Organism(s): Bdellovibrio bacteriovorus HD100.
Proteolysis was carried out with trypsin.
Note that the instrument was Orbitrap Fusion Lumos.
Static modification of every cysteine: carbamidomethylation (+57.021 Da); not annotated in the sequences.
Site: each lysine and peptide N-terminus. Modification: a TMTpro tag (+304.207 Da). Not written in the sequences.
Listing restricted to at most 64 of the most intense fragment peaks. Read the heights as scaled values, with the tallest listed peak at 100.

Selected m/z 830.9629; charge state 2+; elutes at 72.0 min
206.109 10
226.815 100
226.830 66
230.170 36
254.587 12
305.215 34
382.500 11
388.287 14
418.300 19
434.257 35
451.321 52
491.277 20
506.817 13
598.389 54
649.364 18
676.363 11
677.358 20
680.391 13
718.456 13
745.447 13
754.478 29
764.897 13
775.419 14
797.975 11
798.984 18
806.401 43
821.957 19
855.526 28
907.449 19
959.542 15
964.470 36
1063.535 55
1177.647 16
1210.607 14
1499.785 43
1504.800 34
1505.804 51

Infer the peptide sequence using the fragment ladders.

At charge 2+, a precursor m/z of 830.9629 gives a neutral mass of 1659.911 Da.

y series read C-terminus first; origin at water plus a proton (19.018):
y1 451.321: +432.303 = K(+304.21)
y2 598.389: +147.068 = F
y? 754.478: +156.089 = a gap consistent with R, or G + V
y? 855.526: +101.048 = T
MH+ - last y ion: 805.39 = an open gap

Stepping through the b ions from the N-terminus, beginning from a proton (1.007):
b1 434.257: +433.250 = E with the terminal +304.21
b2 491.277: +57.020 = G
b3 677.358: +186.081 = W
b4 806.401: +129.043 = E
b5 907.449: +101.048 = T
b6 964.470: +57.021 = G
b7 1063.535: +99.065 = V
b8 1210.607: +147.072 = F
Remaining mass between the last b ion and MH+ - H2O: 432.30 = K(+304.21)

With a calculated mass of 1659.912 Da, EGWETGVFK is the matched peptide.

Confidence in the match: 99%
Fragment ions:
451.321  y1
598.389  y2
754.478  y4
855.526  y5
434.257  b1
491.277  b2
677.358  b3
806.401  b4
907.449  b5
964.470  b6
1063.535  b7
1210.607  b8
649.364  a3
821.957  prec-H2O++
305.215  whole tag